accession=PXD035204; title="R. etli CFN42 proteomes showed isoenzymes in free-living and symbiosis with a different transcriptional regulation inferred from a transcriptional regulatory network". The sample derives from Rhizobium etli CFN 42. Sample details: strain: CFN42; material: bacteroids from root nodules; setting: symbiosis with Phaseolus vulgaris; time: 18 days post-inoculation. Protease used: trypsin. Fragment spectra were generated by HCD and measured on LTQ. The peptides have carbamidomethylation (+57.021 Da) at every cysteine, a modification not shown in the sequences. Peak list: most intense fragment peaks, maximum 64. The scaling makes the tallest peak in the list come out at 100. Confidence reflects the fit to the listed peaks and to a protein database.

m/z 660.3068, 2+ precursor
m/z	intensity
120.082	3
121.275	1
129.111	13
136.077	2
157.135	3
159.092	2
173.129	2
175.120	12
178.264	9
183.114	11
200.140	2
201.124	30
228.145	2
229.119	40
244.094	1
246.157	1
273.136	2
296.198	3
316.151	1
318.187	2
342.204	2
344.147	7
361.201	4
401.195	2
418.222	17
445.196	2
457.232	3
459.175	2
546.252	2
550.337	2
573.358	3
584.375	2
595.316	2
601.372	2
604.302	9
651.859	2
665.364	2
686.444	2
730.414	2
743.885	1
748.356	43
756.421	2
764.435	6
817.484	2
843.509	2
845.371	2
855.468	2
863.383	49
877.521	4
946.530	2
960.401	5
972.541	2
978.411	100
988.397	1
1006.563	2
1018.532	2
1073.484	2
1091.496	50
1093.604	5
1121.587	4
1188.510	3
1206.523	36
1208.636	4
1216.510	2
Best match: LDIDDSGWGWR
Probability: 50%
Other contenders: LDLDDSGWGWR (50%)
These differ only by I and L, which have the same mass.
Ion assignments for the leading candidate: 159.092 -> immonium W; 175.120 -> y1; 201.124 -> a2; 229.119 -> b2; 342.204 -> b3; 344.147 -> int DID; 361.201 -> y2; 401.195 -> y3-17; 418.222 -> y3; 457.232 -> b4; 459.175 -> int DIDD; 546.252 -> y9^2+; 604.302 -> y4; 748.356 -> y6; 845.371 -> y7-18; 863.383 -> y7; 960.401 -> y8-18; 978.411 -> y8; 1073.484 -> y9-18; 1091.496 -> y9; 1188.510 -> y10-18; 1206.523 -> y10